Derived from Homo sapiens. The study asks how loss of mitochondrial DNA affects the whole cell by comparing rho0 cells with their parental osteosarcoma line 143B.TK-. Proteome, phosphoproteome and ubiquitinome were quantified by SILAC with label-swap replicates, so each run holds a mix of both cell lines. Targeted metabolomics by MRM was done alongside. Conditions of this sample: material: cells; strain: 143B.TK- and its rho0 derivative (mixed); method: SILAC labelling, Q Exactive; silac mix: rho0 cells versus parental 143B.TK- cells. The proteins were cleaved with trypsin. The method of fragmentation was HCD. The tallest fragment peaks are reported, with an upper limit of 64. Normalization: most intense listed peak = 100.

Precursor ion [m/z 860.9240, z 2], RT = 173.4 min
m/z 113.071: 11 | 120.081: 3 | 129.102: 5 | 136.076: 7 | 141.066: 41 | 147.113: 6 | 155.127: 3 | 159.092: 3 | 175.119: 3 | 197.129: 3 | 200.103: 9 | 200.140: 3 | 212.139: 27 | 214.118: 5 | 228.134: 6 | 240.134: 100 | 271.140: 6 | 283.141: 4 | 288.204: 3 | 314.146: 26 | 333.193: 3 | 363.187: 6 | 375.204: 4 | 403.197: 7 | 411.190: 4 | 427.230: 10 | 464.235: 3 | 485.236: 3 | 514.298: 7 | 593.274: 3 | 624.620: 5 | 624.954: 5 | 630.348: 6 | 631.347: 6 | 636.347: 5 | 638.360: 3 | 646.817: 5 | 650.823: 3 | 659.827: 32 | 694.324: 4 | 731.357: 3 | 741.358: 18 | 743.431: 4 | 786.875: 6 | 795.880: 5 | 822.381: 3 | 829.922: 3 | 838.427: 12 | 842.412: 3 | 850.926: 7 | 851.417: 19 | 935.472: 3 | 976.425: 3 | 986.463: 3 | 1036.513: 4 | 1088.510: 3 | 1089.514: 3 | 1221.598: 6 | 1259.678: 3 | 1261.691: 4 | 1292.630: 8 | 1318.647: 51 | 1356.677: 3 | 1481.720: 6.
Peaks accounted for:
mz,ion
240.134,b2
1318.647,y11
141.066,b1
659.827,y11^2
212.139,a2
741.358,y12^2
113.071,a1
136.076,Imm-Y
403.197,b3
1221.598,y10
1481.720,y12
147.113,y1
129.102,y1-18
283.141,internal PGQ
1036.513,y8
375.204,a3
694.324,y5
333.193,y2
650.823,y11-18^2
159.092,Imm-W
822.381,y6
935.472,y7
593.274,y4
464.235,y3
Shortlist:
1. (+43.01)-PVYPGQTLQTEMWK: 0.99
Mods: carbamylation on the N-terminus; Formula: C78H117N19O23S; Error: +2.6 ppm; Share of listed intensity explained: 61%; Source protein: Peroxisomal multifunctional enzyme type 2 (HSD17B4, P51659); Location: 566-579; Organism: Homo sapiens; Measured neutral mass: 1719.833 Da; Order taken from the database: G5-Q6